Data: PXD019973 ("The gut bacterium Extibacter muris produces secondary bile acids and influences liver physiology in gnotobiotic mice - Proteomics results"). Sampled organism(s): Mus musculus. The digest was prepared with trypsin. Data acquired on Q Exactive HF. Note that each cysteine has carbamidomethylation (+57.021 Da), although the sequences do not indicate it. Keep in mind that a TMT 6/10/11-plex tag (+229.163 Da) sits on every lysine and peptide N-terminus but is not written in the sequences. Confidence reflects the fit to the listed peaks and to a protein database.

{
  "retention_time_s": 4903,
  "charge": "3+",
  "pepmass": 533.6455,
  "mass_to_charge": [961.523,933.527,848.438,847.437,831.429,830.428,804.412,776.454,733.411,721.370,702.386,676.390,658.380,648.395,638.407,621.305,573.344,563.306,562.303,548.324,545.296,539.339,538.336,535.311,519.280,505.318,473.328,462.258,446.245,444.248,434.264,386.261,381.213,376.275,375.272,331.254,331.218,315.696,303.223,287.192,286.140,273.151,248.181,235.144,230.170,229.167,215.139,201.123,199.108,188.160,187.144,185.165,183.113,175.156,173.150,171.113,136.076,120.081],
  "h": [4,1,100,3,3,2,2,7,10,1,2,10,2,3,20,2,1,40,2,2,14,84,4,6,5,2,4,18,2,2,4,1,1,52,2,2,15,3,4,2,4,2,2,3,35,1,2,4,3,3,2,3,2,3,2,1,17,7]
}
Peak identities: 376.275 y1 | 539.339 y2 | 638.407 y3 | 331.218 b1 | 462.258 b2 | 563.306 b3 | 676.390 b4 | 733.411 b5 | 848.438 b6 | 961.523 b7 | 444.248 b2-H2O | 545.296 b3-H2O | 658.380 b4-H2O | 830.428 b6-H2O | 303.223 a1 | 434.264 a2 | 535.311 a3 | 648.395 a4 | 933.527 a7 | 171.113 int. LG | 187.144 int. TL-CO | 215.139 int. TL | 286.140 int. LGD | 136.076 Imm-Y | 230.170 whole tag
ID: TMTLGDIVYK
Match confidence: 99%
Calculated monoisotopic mass: 1597.9155 Da | Precursor mass error: -0.5 ppm | Matched intensity: 84% | Backbone bonds with an ion: 9 of 9 | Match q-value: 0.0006 | Protein: Fatty acid-binding protein, liver (Fabp1, P12710) | Residues: 112-121 | Species: Mus musculus | Order not fixed by the main ion series: none